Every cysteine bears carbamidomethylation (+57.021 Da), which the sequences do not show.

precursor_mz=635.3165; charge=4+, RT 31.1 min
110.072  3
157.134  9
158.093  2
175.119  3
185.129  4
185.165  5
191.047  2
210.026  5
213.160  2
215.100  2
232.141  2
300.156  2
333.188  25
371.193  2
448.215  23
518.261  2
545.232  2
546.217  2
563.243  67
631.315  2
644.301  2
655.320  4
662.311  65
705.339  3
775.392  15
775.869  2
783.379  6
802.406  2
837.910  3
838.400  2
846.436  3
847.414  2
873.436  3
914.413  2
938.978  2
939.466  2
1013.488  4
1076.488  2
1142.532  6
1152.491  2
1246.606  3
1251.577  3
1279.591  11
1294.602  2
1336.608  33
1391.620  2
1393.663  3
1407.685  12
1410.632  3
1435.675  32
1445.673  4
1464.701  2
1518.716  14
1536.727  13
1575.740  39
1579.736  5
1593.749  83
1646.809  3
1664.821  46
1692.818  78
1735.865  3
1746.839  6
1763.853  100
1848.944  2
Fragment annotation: 175.119 -> y1 +R, 232.141 -> y2 +G, 333.188 -> y3 +T, 448.215 -> y4 +D, 563.243 -> y5 +D, 662.311 -> y6 +V, 775.392 -> y7 +I, 846.436 -> y8 +A, 185.129 -> b2 +AI, 300.156 -> b3 +D, 371.193 -> b4 +A, 518.261 -> b5 +F, 655.320 -> b6 +H, 783.379 -> b7 +Q, 914.413 -> b8 +M, 1013.488 -> b9 +V, 1142.532 -> b10 +E, 1279.591 -> b11 +H, 1336.608 -> b12 +G, 1435.675 -> b13 +V, 1536.727 -> b14 +T, 1593.749 -> b15 +G, 1692.818 -> b16 +V, 1763.853 -> b17 +A, 938.978 -> b18(2+) +I, 158.093 -> y1-NH3, 545.232 -> y5-H2O, 546.217 -> y5-NH3, 644.301 -> y6-H2O, 1518.716 -> b14-H2O, 1575.740 -> b15-H2O, 837.910 -> b16-H2O(2+), 838.400 -> b16-NH3(2+), 1746.839 -> b17-NH3, 157.134 -> a2, 1407.685 -> a13, 1664.821 -> a16, 1735.865 -> a17, 185.165 -> int(IV-CO), 213.160 -> int(IV), 110.072 -> immonium H
First choice: AIDAFHQMVEHGVTGVAIVDDTGR
Certainty: near certain, 99%
Monoisotopic mass: 2537.2333 Da | Backbone bonds with an ion: 22 of 23 | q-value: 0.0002 | Protein match: CBS domain containing protein (ACA1_382260, L8GVX6) | Location: 253-276 | Observed mass: 2537.237 Da

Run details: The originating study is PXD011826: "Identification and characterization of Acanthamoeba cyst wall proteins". Species sampled: Acanthamoeba castellanii str. Neff. Sample details: strain: Neff; material: purified mature cyst walls. Enzymatic digestion was performed using trypsin.